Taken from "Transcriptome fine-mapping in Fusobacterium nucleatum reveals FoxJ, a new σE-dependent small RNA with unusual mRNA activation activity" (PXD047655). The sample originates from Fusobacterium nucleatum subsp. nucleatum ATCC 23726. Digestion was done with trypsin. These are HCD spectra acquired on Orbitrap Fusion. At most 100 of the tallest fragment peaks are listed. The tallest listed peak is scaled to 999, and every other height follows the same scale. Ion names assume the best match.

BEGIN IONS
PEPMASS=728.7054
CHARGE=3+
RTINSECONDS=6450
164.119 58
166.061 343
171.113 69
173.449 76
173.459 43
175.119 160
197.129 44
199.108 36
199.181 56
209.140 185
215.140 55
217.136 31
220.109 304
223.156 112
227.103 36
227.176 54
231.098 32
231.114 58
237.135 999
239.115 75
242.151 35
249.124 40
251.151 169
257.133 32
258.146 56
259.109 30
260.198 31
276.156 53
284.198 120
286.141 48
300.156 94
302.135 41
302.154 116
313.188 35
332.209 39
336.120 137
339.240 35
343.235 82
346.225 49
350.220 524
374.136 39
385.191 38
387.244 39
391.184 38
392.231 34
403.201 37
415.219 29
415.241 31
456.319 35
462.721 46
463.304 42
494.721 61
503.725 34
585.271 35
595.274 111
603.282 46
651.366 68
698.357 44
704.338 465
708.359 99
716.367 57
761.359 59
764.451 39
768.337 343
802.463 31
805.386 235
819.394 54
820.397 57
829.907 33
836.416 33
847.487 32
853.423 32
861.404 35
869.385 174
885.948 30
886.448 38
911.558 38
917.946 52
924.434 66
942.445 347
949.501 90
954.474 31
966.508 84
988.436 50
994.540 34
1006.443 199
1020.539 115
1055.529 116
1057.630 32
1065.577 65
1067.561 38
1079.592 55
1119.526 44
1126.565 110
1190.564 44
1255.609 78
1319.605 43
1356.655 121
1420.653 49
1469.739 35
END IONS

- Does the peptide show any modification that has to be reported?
  Yes, the peptide is modified: oxidation on M16.

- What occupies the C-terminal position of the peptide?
  That is arginine (R).

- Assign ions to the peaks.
  175.119: y1
209.140: a2
237.135: b2
284.198: internal LLG
302.135: internal TEA
302.154: internal LGM
332.209: b3-H2O
350.220: b3
403.201: internal GMLT
415.219: internal LTEA
415.241: internal LLGM
463.304: b4
494.721: y8-H2O++
503.725: y8++
651.366: b6
704.338: y6-CH4SO
764.451: b7
768.337: y6
805.386: y7-CH4SO
847.487: b8-H2O
861.404: y15++
869.385: y7
885.948: y16-CH4SO++
886.448: y16-CH4SO++ M+1
917.946: y16++
942.445: y8-CH4SO
988.436: y8-H2O
994.540: b9
1006.443: y8
1055.529: y9-CH4SO
1065.577: b10
1119.526: y9
1126.565: y10-CH4SO
1190.564: y10
1255.609: y11-CH4SO
1319.605: y11
1356.655: y12-CH4SO
1420.653: y12
1469.739: y13-CH4SO

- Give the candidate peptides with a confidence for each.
  VHLLGMLTEAIHTPFM[+15.9949]SDR
Match probability: 0.99

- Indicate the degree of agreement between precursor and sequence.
  From the calculated m/z, 728.7029, an error of +3.5 ppm follows.